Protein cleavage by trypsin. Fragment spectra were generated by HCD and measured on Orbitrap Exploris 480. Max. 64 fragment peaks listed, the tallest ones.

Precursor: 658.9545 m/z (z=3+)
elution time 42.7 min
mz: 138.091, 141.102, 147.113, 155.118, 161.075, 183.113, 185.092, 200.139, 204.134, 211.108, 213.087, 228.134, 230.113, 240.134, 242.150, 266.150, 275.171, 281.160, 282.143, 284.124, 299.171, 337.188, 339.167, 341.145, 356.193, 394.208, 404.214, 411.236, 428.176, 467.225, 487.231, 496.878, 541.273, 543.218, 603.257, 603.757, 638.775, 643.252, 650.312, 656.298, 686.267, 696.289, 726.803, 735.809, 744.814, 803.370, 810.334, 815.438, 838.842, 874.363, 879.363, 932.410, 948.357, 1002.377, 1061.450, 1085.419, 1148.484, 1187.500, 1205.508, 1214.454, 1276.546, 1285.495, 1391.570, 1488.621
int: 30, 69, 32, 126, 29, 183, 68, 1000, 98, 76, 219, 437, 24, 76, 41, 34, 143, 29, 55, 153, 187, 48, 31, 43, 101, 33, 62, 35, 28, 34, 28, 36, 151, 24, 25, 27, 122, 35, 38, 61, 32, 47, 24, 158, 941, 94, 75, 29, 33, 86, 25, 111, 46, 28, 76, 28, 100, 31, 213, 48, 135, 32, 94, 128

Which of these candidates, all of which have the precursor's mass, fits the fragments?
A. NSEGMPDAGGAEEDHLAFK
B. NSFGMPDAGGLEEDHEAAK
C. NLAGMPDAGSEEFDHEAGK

NLAGMPDAGSEEFDHEAGK, choice C. The matched b and y ions number 2 for A, 2 for B and 26 for C.

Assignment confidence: 99%
Annotated peaks: 200.139 (a(2)) | 744.814 (y(14)²⁺) | 228.134 (b(2)) | 213.087 (int. PD) | 1205.508 (y(11)) | 299.171 (b(3)) | 735.809 (y(14)-H2O²⁺) | 284.124 (int. PDA) | 541.273 (y(5)) | 275.171 (y(3)) | 1276.546 (y(12)) | 1488.621 (y(14)) | 638.775 (y(12)²⁺) | 932.410 (y(8)) | 356.193 (b(4)) | 1148.484 (y(10)) | 204.134 (y(2)) | 1391.570 (y(13)) | 803.370 (y(7)) | 874.363 (y(17)²⁺) | 211.108 (b(2)-NH3) | 1061.450 (y(9)) | 810.334 (y(15)²⁺) | 185.092 (int. PD-CO) | 404.214 (y(4)) | 656.298 (y(6)) | 282.143 (b(3)-NH3) | 696.289 (y(13)²⁺) | 341.145 (int. PDAG) | 242.150 (int. LAG) | 838.842 (y(16)²⁺) | 147.113 (y(1)) | 339.167 (b(4)-NH3) | 1187.500 (y(11)-H2O) | 138.091 (y(3)²⁺) | 281.160 (b(3)-H2O) | 428.176 (int. PDAGS) | 487.231 (b(5)) | 603.757 (y(11)²⁺ 13C) | 603.257 (y(11)²⁺)